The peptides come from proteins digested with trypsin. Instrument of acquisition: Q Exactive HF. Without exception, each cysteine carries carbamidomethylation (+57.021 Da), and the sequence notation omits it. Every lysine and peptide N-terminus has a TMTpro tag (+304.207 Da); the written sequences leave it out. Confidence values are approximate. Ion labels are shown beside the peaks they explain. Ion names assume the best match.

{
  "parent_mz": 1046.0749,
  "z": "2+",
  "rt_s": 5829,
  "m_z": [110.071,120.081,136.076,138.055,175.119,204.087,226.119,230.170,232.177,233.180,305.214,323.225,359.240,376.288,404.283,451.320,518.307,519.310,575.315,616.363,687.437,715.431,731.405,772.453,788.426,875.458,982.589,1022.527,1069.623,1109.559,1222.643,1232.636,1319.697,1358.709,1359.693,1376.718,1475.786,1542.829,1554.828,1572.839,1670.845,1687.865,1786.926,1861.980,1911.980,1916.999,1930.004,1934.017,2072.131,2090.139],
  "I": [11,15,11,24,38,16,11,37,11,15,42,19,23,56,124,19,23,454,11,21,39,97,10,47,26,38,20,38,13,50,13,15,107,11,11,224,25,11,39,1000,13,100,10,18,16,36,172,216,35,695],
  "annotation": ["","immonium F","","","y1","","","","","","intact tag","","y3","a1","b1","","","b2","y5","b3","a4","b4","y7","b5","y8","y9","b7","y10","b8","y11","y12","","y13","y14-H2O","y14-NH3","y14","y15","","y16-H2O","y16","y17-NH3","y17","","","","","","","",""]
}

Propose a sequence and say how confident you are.
1. VDPVGPLSFSGGVSELAR (secure)

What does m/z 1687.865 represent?
m/z 1687.865 is identified as y17, representing the last 17 residues (DPVGPLSFSGGVSELAR), charge 1+.